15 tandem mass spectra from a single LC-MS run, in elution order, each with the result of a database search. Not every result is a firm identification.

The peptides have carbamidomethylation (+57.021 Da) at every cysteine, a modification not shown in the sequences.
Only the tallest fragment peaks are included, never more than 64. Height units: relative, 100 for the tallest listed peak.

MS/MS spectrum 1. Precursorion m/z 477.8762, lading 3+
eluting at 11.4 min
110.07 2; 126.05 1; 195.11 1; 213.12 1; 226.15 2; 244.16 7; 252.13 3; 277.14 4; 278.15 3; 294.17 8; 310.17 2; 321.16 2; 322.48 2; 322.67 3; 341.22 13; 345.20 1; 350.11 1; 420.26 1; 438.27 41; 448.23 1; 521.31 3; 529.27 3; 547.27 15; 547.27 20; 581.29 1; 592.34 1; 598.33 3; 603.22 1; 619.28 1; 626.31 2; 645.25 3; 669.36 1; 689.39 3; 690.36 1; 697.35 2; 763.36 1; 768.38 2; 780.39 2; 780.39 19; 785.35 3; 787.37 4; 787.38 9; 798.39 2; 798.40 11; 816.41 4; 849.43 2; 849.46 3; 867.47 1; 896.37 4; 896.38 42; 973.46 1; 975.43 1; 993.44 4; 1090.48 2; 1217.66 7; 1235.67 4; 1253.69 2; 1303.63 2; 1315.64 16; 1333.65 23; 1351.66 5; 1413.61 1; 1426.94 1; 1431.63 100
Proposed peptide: HRPSS[+79.9663]PAT[+79.9663]PPPK
Est. probability: 0.75
Other contenders: HRPS[+79.9663]SPAT[+79.9663]PPPK (0.25)
Ions assigned under the best match: immonium H = 110.07, y2-18 = 226.15, y2 = 244.16, b2-17 = 277.14, b2 = 294.17, b6-98(2+) = 322.67, y3 = 341.22, y7-98(2+) = 345.20, int. PAT[+79.9663] = 350.11, y4-18 = 420.26, y4 = 438.27, y5-98 = 521.31, b5-98 = 547.27, y6-98 = 592.34, y5 = 619.28, b5 = 645.25, y7-98 = 689.39, y7 = 787.38, b8-98 = 896.38, b9-98 = 993.44, b10-98 = 1090.48, parent = 1431.63

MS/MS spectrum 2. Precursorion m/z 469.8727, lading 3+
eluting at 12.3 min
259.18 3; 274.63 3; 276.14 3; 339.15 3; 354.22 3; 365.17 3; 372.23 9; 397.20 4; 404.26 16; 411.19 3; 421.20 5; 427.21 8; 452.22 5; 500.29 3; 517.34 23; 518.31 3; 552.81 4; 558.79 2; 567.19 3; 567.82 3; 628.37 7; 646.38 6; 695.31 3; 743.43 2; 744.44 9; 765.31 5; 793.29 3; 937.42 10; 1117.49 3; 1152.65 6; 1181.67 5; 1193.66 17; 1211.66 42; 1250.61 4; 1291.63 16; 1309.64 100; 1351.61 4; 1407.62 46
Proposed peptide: SSRS[+79.9663]S[+79.9663]PELTRK
Est. probability: 0.30
Other contenders: SS[+79.9663]RSS[+79.9663]PELTRK (0.20); S[+79.9663]SRSS[+79.9663]PELTRK (0.15); S[+79.9663]SRS[+79.9663]SPELTRK (0.10)
Ions assigned under the best match: y4(2+) = 259.18, y6(2+) = 372.23, y3 = 404.26, y4 = 517.34, b5-98 = 567.19, y5-18 = 628.37, y5 = 646.38, y6 = 743.43, b7-98 = 793.29

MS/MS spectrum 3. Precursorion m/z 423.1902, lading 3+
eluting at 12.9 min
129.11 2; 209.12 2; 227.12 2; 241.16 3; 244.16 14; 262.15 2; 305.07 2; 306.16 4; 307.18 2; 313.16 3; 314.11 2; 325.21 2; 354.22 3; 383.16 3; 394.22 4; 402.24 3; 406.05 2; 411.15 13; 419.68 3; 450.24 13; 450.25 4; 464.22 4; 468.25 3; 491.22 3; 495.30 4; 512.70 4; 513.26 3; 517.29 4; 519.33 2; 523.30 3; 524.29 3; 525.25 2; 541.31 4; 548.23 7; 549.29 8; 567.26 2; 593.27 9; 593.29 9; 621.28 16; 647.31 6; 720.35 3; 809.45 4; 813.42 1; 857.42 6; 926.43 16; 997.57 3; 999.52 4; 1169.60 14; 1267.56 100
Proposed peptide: SRS[+79.9663]PIVHS[+79.9663]PK
Est. probability: 0.75
Other contenders: S[+79.9663]RSPIVHS[+79.9663]PK (0.25)
Ions assigned under the best match: b5-98(2+) = 262.15, b3-98 = 313.16, y4-98 = 450.25, b8(2+) = 512.70, b5-98 = 523.30, y4 = 548.23, a5 = 593.29, b5 = 621.28, b6 = 720.35, b7 = 857.42, b8-98 = 926.43, parent = 1267.56

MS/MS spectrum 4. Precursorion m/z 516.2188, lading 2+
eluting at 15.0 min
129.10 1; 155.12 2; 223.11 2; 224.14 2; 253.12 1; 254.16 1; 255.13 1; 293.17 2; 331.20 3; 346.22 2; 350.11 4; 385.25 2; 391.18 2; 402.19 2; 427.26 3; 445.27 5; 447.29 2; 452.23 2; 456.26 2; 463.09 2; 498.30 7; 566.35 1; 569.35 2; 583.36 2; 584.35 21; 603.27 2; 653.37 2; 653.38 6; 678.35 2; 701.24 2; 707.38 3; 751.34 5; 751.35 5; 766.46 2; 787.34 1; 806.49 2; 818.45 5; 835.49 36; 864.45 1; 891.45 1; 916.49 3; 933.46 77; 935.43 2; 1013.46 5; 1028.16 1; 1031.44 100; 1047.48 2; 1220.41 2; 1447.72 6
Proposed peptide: S[+79.9663]LS[+79.9663]PRPSK
Est. probability: 0.90
Modified residues: phosphorylation on S1 and phosphorylation on S3 | Formula: C37H68N12O18P2 | Calculated mass: 1030.4250 Da | Precursor mass error: -1.9 ppm | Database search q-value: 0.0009 | Source protein: CWC25 spliceosome-associated protein homolog (Cwc25, A0A8I5ZK98)
Ions assigned: y3 = 331.20, b3-98 = 350.11, y5 = 584.35, b5-98 = 603.27, y6-98 = 653.37, b5 = 701.24, y6 = 751.35, y7-98 = 766.46, b7-98 = 787.34, y7 = 864.45

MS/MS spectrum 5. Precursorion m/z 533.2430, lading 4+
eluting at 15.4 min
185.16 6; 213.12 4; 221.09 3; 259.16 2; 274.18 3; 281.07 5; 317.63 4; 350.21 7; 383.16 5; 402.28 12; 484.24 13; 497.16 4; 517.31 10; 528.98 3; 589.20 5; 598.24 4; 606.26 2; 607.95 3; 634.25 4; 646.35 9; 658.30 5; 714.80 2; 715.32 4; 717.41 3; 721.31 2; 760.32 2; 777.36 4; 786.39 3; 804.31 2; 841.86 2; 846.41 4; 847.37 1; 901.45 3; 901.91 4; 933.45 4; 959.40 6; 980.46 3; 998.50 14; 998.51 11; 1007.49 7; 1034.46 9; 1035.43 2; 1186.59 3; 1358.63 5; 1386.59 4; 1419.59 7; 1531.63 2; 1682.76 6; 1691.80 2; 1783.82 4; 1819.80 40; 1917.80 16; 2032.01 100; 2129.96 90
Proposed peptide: VLHAQCHSTPDS[+79.9663]AEDVRK
Est. probability: 0.60
Other contenders: VLHAQCHST[+79.9663]PDSAEDVRK (0.25); VLHAQCHS[+79.9663]TPDSAEDVRK (0.10)
Source protein: Alpha-2-HS-glycoprotein (Ahsg, P24090)
Ions assigned under the best match: a2 = 185.16, y4(2+) = 259.16, y3 = 402.28, y4 = 517.31, parent-17(4+) = 528.98, y11-17(2+) = 634.25, y5 = 646.35, b12-98(2+) = 658.30, b7 = 846.41, y8-98 = 901.45, b8 = 933.45, y16(2+) = 959.40, y9-98 = 998.50, y11-98 = 1186.59, y15-98 = 1682.76, y16-98 = 1819.80, y16 = 1917.80

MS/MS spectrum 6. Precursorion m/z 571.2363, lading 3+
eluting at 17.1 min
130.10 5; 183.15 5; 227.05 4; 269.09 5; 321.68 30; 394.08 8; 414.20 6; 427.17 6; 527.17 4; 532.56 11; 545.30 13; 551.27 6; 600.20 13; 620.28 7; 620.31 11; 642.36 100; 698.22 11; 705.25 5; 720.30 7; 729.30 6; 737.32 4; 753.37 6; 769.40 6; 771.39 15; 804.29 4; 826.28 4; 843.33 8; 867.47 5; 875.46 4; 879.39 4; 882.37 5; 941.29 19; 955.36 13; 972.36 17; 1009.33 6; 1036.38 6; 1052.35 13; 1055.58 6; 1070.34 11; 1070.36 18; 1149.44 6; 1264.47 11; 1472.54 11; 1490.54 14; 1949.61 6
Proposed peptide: S[+79.9663]RDSGDENEPIQER
Est. probability: 0.55
Other contenders: SRDS[+79.9663]GDENEPIQER (0.35)
Ions assigned under the best match: y5(2+) = 321.68, y3-18 = 414.20, b9-17(2+) = 527.17, y4 = 545.30, y5 = 642.36, b6 = 698.22, b13-98(2+) = 720.30, y6 = 771.39, b8-98 = 843.33, b8 = 941.29, b9-98 = 972.36, b9-18 = 1052.35, b9 = 1070.34

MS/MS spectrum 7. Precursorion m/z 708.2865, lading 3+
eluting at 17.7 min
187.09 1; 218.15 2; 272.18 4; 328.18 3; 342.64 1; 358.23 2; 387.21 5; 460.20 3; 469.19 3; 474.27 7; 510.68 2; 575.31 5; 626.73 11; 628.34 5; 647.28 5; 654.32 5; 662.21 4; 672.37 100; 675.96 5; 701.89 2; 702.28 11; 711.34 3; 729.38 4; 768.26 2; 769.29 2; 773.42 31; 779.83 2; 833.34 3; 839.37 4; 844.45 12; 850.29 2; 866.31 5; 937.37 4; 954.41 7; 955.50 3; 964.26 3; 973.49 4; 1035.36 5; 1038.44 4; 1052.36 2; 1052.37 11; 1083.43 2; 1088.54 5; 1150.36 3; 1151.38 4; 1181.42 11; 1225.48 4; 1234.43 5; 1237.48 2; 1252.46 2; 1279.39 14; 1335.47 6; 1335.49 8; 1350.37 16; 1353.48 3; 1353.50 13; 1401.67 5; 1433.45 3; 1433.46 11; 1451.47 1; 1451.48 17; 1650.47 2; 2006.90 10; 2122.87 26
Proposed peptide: KRDS[+79.9663]DS[+79.9663]DADEATPTTTPR
Est. probability: 0.90
Modified residues: phosphorylation on S4 and phosphorylation on S6 | Formula: C77H129N25O41P2 | Calculated mass: 2121.8253 Da | Precursor mass error: +5.8 ppm | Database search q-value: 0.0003 | Source protein: H/ACA ribonucleoprotein complex subunit DKC1 (Dkc1, P40615)
Ions assigned: y6-17(2+) = 328.18, y7(2+) = 387.21, y4 = 474.27, y5 = 575.31, b11-98(2+) = 626.73, y6 = 672.37, parent-18(3+) = 702.28, y7 = 773.42, y8 = 844.45, b7-98 = 866.31, y9-18 = 955.50, y9 = 973.49, b9-98 = 1052.37, y10 = 1088.54, b9 = 1150.36, b10-98 = 1181.42, b11-98 = 1252.46, b10 = 1279.39, b12-98 = 1353.50, b12-18 = 1433.46, b12 = 1451.47

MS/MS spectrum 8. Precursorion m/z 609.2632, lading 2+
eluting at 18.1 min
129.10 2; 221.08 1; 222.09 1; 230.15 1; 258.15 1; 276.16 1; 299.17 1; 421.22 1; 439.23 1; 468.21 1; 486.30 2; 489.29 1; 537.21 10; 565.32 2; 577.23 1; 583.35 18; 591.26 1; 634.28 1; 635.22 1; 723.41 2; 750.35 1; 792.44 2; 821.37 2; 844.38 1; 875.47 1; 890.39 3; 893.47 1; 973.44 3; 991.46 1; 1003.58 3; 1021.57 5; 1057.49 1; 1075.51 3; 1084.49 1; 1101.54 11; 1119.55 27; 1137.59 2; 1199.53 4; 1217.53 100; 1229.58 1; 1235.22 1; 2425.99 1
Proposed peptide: KTS[+79.9663]AS[+79.9663]PPLEK
Est. probability: 0.98
Modified residues: phosphorylation on S3 and phosphorylation on S5 | Formula: C46H82N12O22P2 | Calculated mass: 1216.5142 Da | Precursor mass error: -1.9 ppm | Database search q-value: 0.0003
Ions assigned: y1-18 = 129.10, b2 = 230.15, y2-18 = 258.15, y2 = 276.16, b3-98 = 299.17, y4 = 486.30, b5-98 = 537.21, y5 = 583.35, b6-98 = 634.28, y7-98 = 723.41, y6 = 750.35, y7 = 821.37, y8-98 = 890.39, b9-98 = 973.44, y9-98 = 991.46, parent = 1217.53

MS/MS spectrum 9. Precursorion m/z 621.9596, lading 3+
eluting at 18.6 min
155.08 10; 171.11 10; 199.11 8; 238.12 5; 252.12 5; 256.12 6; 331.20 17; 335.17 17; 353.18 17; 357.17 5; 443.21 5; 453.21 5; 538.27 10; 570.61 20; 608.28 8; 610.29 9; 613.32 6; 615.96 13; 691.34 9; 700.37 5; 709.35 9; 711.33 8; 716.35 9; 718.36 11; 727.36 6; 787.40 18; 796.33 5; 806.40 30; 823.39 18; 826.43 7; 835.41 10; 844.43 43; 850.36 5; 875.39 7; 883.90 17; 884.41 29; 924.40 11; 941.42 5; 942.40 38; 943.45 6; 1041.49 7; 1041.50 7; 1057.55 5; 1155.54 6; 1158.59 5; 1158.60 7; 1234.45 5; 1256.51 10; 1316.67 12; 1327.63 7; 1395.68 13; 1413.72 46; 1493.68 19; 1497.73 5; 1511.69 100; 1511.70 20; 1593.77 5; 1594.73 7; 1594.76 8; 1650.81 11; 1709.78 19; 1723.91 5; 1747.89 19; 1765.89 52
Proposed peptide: PGPTPSATNVGSSGRS[+79.9663]PSK
Est. probability: 0.90
Other contenders: PGPTPSATNVGSSGRSPS[+79.9663]K (0.05)
Modified residues: phosphorylation on S16 | Formula: C73H123N24O31P | Calculated mass: 1862.8524 Da | Precursor mass error: +2.5 ppm | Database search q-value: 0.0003 | Source protein: Protein transport protein Sec61 subunit beta (Sec61b, F7F271)
Ions assigned under the best match: b2 = 155.08, int. PT-28 = 171.11, int. PT = 199.11, y3 = 331.20, b4-18 = 335.17, b4 = 353.18, int. TPSA = 357.17, parent-18(3+) = 615.96, b8-18 = 691.34, y7-98 = 700.37, b8 = 709.35, y6 = 711.33, b16-98(2+) = 718.36, y8-98 = 787.40, y17-98(2+) = 806.40, b9 = 823.39, y9-98 = 844.43, b18-18(2+) = 850.36, y18-17(2+) = 875.39, y18(2+) = 883.90, y18(2+) isotope = 884.41, y9-18 = 924.40, y9 = 942.40, y10 = 1041.49, y11-98 = 1057.55, y12-98 = 1158.59, y14-98 = 1316.67, y15-98 = 1413.72, y15-18 = 1493.68, y15 = 1511.69, y16-18 = 1594.73, y17 = 1709.78

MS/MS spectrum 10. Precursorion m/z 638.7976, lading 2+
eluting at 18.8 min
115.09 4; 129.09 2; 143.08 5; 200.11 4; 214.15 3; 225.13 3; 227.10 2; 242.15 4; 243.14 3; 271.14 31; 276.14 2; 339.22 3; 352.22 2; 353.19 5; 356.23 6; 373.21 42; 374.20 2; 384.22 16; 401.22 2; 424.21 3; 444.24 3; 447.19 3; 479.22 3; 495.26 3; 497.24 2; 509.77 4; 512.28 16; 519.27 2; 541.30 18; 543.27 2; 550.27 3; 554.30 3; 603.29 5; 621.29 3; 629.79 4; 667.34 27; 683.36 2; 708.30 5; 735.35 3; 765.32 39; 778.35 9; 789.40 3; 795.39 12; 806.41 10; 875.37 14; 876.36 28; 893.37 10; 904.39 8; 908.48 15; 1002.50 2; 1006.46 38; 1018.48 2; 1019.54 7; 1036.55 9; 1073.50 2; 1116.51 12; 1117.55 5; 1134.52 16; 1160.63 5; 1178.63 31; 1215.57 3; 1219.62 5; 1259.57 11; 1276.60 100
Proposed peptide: AAQLQGS[+79.9663]PAPEK
Est. probability: 0.99
Modified residues: phosphorylation on S7 | Formula: C51H86N15O21P | Calculated mass: 1275.5860 Da | Precursor mass error: -4.2 ppm | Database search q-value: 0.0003 | Source protein: Nuclear mitotic apparatus protein 1 (Numa1, F1LW91)
Ions assigned: a2 = 115.09, b2 = 143.08, int. QL-28 = 214.15, int. QL = 242.15, a3 = 243.14, b3 = 271.14, a4 = 356.23, y3 = 373.21, b4 = 384.22, y8(2+) = 447.19, b5-17 = 495.26, b5 = 512.28, y5 = 541.30, y11-98(2+) = 554.30, y11(2+) = 603.29, parent-18(2+) = 629.79, y7-98 = 667.34, y6 = 708.30, y7 = 765.32, y8-98 = 795.39, b9-98 = 806.41, y8-18 = 875.37, y8-17 = 876.36, y8 = 893.37, b9 = 904.39, y9-98 = 908.48, y9 = 1006.46, y10-98 = 1036.55, y10-18 = 1116.51, y10 = 1134.52, parent = 1276.60

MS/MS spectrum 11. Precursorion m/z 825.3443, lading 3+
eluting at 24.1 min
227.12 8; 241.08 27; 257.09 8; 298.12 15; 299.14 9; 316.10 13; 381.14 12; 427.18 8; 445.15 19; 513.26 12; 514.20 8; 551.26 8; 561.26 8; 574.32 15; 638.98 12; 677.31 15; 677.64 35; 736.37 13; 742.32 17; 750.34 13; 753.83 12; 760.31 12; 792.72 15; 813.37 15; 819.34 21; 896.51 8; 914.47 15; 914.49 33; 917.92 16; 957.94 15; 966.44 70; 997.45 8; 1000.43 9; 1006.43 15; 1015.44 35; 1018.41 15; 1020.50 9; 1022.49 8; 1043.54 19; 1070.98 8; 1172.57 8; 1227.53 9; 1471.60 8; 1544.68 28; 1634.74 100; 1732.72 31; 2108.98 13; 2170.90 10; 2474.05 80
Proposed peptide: EGEEPTVYS[+79.9663]DDEEPKDEAARK
Est. probability: 0.80
Other contenders: EGEEPT[+79.9663]VYSDDEEPKDEAARK (0.10)
Source protein: Membrane-associated progesterone receptor component 1 (Pgrmc1, P70580)
Ions assigned under the best match: b4 = 445.15, y9-18(2+) = 513.26, y5 = 574.32, b7 = 742.32, parent-18(3+) = 819.34, y8 = 914.49, y16-98(2+) = 917.92, y17-98(2+) = 966.44, y17-18(2+) = 1006.43, y17(2+) = 1015.44, y9 = 1043.54, y10 = 1172.57, y14-98 = 1634.74, y14 = 1732.72

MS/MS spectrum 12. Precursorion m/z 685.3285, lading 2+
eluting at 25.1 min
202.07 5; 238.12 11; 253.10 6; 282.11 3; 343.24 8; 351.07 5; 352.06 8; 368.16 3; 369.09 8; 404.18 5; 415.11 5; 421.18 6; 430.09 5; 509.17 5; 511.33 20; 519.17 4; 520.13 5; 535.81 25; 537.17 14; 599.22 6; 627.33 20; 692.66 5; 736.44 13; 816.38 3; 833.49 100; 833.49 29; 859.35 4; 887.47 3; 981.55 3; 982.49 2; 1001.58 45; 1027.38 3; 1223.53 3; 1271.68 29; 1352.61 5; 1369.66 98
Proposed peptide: NSS[+79.9663]PAPPQPAPVK
Est. probability: 0.95
Modified residues: phosphorylation on S3 | Formula: C57H93N16O21P | Calculated mass: 1368.6439 Da | Precursor mass error: -1.0 ppm | Source protein: Cyclin-dependent kinase 12 (Cdk12, Q3MJK5)
Ions assigned: y3 = 343.24, b3-18 = 351.07, b4-98 = 368.16, b3 = 369.09, a5 = 509.17, y5 = 511.33, b5-18 = 519.17, y11-98(2+) = 535.81, b5 = 537.17, y7 = 736.44, y8 = 833.49, b8 = 859.35, y10 = 1001.58, b12 = 1223.53, parent = 1369.66

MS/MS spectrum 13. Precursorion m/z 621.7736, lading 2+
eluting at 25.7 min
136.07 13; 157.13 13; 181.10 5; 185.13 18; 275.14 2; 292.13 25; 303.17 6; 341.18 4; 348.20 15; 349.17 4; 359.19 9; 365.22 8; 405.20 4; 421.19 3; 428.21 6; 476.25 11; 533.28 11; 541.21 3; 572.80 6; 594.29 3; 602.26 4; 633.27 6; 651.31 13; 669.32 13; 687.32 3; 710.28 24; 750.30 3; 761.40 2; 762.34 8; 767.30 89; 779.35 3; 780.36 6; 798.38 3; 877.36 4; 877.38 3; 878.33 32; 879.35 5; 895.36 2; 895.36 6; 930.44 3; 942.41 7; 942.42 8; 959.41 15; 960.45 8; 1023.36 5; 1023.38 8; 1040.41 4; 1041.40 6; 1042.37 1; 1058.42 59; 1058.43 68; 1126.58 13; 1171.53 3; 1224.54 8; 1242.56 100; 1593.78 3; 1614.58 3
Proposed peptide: AIYQGPSS[+79.9663]PDK
Est. probability: 0.95
Modified residues: phosphorylation on S8 | Formula: C51H80N13O21P | Calculated mass: 1241.5329 Da | Precursor mass error: -0.2 ppm | Source protein: Catechol O-methyltransferase (Comt, P22734)
Ions assigned: immonium Y = 136.07, a2 = 157.13, b2 = 185.13, int. YQ = 292.13, y3-18 = 341.18, b3 = 348.20, y3 = 359.19, y4-98 = 428.21, b4 = 476.25, b5 = 533.28, y7-98 = 669.32, y6 = 710.28, y7 = 767.30, y8-18 = 877.36, y8-17 = 878.33, y8 = 895.36, y9-98 = 960.45, y9-18 = 1040.41, y9-17 = 1041.40, y9 = 1058.42

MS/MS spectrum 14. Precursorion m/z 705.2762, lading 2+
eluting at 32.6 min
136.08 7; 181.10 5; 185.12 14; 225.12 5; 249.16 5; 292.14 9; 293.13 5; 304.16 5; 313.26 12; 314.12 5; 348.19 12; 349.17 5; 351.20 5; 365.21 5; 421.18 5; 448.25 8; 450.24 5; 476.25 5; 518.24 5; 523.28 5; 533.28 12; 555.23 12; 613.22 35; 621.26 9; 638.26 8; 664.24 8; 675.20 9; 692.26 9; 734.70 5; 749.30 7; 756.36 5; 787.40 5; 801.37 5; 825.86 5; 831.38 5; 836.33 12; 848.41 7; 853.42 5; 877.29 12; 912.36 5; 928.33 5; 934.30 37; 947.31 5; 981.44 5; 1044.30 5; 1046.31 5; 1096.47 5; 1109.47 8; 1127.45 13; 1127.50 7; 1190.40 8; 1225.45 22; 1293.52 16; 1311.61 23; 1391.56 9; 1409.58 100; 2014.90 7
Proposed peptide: AIYQGPSS[+79.9663]PDKS[+79.9663]
Est. probability: 0.60
Other contenders: AIYQGPS[+79.9663]S[+79.9663]PDKS (0.25)
Source protein: Catechol O-methyltransferase (Comt, P22734)
Ions assigned under the best match: b3 = 348.19, b4 = 476.25, b5 = 533.28, y10(2+) = 613.22, y8-98 = 836.33, y7 = 877.29, y8 = 934.30, y10-98 = 1127.45

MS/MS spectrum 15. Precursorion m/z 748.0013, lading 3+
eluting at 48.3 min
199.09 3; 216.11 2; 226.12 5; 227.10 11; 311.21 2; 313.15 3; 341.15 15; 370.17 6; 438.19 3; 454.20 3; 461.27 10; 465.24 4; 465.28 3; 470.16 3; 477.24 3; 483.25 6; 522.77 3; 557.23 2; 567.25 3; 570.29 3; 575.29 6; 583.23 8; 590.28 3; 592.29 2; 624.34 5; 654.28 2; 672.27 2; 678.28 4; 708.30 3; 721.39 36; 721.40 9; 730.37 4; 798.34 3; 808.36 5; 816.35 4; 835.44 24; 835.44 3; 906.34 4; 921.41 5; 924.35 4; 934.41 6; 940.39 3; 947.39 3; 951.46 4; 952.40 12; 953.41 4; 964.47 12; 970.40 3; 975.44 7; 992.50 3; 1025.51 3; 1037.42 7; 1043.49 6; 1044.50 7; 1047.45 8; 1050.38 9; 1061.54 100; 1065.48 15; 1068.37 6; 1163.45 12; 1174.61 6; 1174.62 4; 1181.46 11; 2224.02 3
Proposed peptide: GSPGALSS[+79.9663]DSELPENPYSQVK
Est. probability: 0.80
Other contenders: GSPGALSSDS[+79.9663]ELPENPYSQVK (0.15)
Ions assigned under the best match: int. PGA = 226.12, int. PE = 227.10, b5 = 370.17, y4 = 461.27, b6-18 = 465.24, b6 = 483.25, b7 = 570.29, y5 = 624.34, y6 = 721.39, y7 = 835.44, y8 = 964.47, b11-98 = 970.40, y9-17 = 1044.50, b11-18 = 1050.38, y9 = 1061.54, b11 = 1068.37, b12-18 = 1163.45, y10 = 1174.61, b12 = 1181.46

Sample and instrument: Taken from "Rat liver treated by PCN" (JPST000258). Material from Rattus rattus was analysed. Liver subcellular fractionation (homogenate supernatant, membrane, cytosol); phosphopeptide enrichment; SWATH and data-dependent acquisition on a TripleTOF 5600. Experimental condition: material: liver. The digestion used trypsin. Acquisition instrument: TripleTOF 5600.